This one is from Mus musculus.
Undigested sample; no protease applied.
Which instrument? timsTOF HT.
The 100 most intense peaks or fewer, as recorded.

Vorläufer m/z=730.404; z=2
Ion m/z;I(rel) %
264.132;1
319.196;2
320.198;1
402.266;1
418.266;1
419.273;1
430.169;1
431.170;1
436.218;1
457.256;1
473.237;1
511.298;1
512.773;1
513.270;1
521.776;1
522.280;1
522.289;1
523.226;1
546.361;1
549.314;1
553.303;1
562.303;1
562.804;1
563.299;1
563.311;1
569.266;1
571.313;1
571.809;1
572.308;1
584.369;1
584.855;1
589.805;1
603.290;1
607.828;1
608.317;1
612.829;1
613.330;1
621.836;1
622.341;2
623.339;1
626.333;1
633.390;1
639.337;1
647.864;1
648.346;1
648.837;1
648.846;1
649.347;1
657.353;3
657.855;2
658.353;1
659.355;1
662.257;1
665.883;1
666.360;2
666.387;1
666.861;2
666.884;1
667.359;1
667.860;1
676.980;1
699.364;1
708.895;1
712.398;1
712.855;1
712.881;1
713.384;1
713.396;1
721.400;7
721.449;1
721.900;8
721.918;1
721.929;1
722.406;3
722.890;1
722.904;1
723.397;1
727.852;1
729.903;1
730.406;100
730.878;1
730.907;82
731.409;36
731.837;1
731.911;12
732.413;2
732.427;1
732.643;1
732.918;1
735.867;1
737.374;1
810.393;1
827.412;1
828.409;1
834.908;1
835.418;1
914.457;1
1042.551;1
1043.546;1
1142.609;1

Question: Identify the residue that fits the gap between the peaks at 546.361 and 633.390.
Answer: Observed difference: 87.029. Matching residue: serine (S). Residue mass: 87.032.

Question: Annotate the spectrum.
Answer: y(3) = 319.196; y(3) M+1 = 320.198; y(4) = 418.266; y(4) M+1 = 419.273; b(3) = 430.169; b(8)-H2O++ = 512.773; b(8)++ = 521.776; b(8)++ M+1 = 522.280; y(5) = 546.361; b(9)-H2O++ = 562.303; b(9)-H2O++ M+1 = 562.804; b(9)-H2O++ M+2 = 563.311; b(9)++ = 571.313; b(10)-H2O++ = 612.829; b(10)-H2O++ M+1 = 613.330; b(10)++ = 621.836; y(6) = 633.390; b(11)-H2O++ = 648.346; b(11)-NH3++ = 648.837; b(11)-H2O++ M+1 = 648.846; b(11)-H2O++ M+2 = 649.347; b(11)++ = 657.353; b(11)++ M+1 = 657.855; b(11)++ M+2 = 658.353; y(11)++ = 665.883; y(11)++ M+1 = 666.387; y(11)++ M+2 = 666.884; b(5) = 699.364; precursor-H2O++ = 721.400; precursor-NH3++ = 721.900; precursor-NH3++ M+1 = 722.406; precursor-NH3++ M+2 = 722.904; precursor++ = 730.406; precursor++ M+1 = 730.907; precursor++ M+2 = 731.409; precursor++ M+3 = 731.911; b(6)-NH3 = 810.393; b(6) = 827.412; b(6) M+1 = 828.409; b(7) = 914.457; b(8) = 1042.551; b(8) M+1 = 1043.546

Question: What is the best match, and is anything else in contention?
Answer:
* EYHRLQSKVTAK (prob. 99%)

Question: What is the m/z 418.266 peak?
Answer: At m/z 418.266: y(4), corresponding to the last 4 residues (VTAK), charge 1+.